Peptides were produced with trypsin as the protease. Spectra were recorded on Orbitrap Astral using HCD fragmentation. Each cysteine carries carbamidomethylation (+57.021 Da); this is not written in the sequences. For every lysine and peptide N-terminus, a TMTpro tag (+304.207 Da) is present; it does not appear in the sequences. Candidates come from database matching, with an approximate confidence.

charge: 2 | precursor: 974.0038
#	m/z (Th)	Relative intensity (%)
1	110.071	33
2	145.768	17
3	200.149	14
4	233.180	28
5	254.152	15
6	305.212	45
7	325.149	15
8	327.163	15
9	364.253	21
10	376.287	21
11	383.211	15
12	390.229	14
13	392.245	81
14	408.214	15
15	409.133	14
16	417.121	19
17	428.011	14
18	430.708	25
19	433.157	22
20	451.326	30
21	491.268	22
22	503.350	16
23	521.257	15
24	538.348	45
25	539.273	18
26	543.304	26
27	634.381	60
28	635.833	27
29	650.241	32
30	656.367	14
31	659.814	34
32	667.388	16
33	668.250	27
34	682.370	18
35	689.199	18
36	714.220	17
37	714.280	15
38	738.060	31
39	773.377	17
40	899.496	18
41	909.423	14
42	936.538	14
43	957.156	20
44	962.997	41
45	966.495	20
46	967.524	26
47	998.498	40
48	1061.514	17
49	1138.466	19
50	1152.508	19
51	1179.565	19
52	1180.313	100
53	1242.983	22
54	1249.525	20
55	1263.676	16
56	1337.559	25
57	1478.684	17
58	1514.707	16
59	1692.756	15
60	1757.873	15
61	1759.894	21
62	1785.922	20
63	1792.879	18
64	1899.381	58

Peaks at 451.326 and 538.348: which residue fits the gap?
A residue mass of 87.032, that of serine (S), matches the observed gap of 87.022.

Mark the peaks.
y1 +K 451.326
y2 +S 538.348
y3 +E 667.388
y6 +DDT 998.498
b1 +S 392.245
b3 +LE 634.381
b8 1179.565
b11-H2O 1478.684
a1 364.253
int(DTES) 433.157
whole tag 305.212

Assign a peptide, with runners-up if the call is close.
* SLELSDDDTESK 99%

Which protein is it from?
Myosin-10 (MYH10, P35580), residues 1952 to 1963.

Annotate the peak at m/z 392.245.
The signal at m/z 392.245 corresponds to b1, namely the first residue (S), charge 1+.

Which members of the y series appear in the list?
y1, y2, y3 and y6.